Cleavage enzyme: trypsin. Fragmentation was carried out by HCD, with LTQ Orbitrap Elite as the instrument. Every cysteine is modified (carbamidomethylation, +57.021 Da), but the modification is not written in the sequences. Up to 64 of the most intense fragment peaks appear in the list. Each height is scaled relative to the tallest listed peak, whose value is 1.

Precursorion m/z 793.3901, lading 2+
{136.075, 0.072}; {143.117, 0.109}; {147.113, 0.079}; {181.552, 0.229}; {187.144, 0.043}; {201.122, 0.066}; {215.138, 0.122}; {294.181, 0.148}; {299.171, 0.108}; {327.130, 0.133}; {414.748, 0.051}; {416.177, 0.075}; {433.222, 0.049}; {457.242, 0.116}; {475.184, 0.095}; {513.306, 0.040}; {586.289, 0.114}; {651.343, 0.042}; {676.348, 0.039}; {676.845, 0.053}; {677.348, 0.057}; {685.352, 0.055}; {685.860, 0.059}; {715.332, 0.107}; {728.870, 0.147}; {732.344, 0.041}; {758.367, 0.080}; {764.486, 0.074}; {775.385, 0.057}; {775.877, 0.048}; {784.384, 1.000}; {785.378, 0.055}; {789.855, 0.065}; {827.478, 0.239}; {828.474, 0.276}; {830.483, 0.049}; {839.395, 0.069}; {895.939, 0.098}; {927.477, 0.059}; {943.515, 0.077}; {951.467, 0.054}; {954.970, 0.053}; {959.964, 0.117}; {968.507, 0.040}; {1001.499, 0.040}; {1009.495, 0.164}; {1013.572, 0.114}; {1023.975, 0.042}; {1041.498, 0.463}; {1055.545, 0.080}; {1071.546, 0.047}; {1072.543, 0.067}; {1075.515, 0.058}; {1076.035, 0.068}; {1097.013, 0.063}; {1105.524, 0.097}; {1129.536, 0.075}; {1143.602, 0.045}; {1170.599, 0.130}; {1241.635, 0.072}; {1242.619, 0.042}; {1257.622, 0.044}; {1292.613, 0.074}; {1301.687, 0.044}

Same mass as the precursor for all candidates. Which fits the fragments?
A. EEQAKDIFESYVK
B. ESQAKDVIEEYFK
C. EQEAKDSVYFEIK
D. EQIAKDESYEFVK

The answer is B, ESQAKDVIEEYFK. Matched ions (b and y): 3 for A, 14 for B, 3 for C and 3 for D.

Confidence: near certain, 99%
Peaks accounted for: 136.08 = immonium Y, 147.11 = y1, 294.18 = y2, 327.13 = b3-H2O, 416.18 = b4, 457.24 = y3, 586.29 = y4, 676.35 = y11-H2O²⁺, 676.85 = y11-NH3²⁺, 677.35 = y11-NH3²⁺+i, 685.35 = y11²⁺, 685.86 = y11²⁺+i, 715.33 = y5, 728.87 = y12²⁺, 758.37 = b7, 784.38 = p-H2O²⁺, 927.48 = y7, 1129.54 = b10, 1170.60 = y9, 1241.64 = y10, 1292.61 = b11